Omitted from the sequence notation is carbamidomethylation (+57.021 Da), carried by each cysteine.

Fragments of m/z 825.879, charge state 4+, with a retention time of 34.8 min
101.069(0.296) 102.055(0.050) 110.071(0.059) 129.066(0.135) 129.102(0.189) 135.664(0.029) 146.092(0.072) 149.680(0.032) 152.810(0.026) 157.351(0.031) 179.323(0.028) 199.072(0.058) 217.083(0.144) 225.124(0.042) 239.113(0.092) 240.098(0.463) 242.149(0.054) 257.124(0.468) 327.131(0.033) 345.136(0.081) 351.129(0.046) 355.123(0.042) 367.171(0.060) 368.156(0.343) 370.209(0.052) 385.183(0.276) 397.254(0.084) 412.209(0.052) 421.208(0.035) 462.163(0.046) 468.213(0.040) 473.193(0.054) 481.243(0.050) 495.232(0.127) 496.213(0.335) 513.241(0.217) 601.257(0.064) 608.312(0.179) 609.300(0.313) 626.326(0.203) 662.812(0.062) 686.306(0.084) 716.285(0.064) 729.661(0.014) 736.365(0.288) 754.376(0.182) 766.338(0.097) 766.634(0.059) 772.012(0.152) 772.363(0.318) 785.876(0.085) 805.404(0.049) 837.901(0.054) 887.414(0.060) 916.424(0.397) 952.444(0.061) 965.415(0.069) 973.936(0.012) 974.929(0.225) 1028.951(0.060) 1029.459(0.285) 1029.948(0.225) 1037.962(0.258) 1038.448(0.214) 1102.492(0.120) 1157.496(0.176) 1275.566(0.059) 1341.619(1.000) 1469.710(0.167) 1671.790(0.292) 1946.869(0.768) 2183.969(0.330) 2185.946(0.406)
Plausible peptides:
- QQQQLQSEQQQDCTTKPQTQDCSQHLK: 99%
Chemical formula: C131H214N44O52S2 | Calculated monoisotopic mass: 3299.4895 Da | Intensity explained: 77% | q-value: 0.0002 | Source protein: Trehalase (Trehl, A1ZAE9) | Observed mass: 3299.487 Da
Peak labels: 101.069 -> a1, 102.055 -> imm E, 110.071 -> imm H, 129.102 -> y1-H2O, 199.072 -> internal-SE-H2O, 217.083 -> internal-SE, 239.113 -> b2-H2O, 240.098 -> b2-NH3, 242.149 -> internal-QL, 257.124 -> b2, 367.171 -> b3-H2O, 368.156 -> b3-NH3, 370.209 -> internal-QQL, 385.183 -> b3, 397.254 -> y3, 495.232 -> b4-H2O, 496.213 -> b4-NH3, 513.241 -> b4, 608.312 -> b5-H2O, 609.300 -> b5-NH3, 626.326 -> b5, 736.365 -> b6-H2O, 754.376 -> b6, 772.363 -> y6, 785.876 -> y13++, 887.414 -> y7, 916.424 -> y15++, 952.444 -> b8-H2O, 965.415 -> y16-NH3++, 973.936 -> y16++, 1028.951 -> b17++, 1029.459 -> y17-NH3++, 1037.962 -> y17++, 1157.496 -> y19-NH3++, 1341.619 -> y11, 1469.710 -> y12, 1671.790 -> y14, 1946.869 -> y16, 2185.946 -> y18-NH3

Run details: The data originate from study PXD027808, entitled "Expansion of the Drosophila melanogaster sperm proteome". This sample is of Drosophila melanogaster origin. Experimental condition: strain: w1118; material: sperm from seminal vesicles; time: 7 days old; medium: cornmeal medium. Proteolytic enzyme: trypsin. These spectra were measured on Q Exactive.